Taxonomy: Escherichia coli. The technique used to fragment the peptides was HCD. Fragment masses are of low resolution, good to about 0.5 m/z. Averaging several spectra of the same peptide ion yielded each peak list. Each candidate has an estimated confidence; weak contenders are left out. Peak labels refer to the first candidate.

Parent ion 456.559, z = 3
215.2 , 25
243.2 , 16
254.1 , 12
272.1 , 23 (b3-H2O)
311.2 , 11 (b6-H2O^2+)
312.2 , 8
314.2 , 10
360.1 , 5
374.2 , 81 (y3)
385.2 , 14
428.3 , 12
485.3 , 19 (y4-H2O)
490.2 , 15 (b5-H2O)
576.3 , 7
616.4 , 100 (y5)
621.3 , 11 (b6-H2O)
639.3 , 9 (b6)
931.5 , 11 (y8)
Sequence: DSSFAMLLEAQR
P(correct): 0.90
Competing matches: none
Mods: none; Molecular formula: C58H94N16O20S; Theoretical neutral mass: 1366.6551 Da; Intensity explained: 72%; Bond coverage: 4 of 11; From protein: Glutathione synthetase (gshB, P04425); Position in protein: 19-30; Protein's organism: Escherichia coli; Order not fixed by the main ion series: D1-F4, A5-M6, L8-E9, A10-R12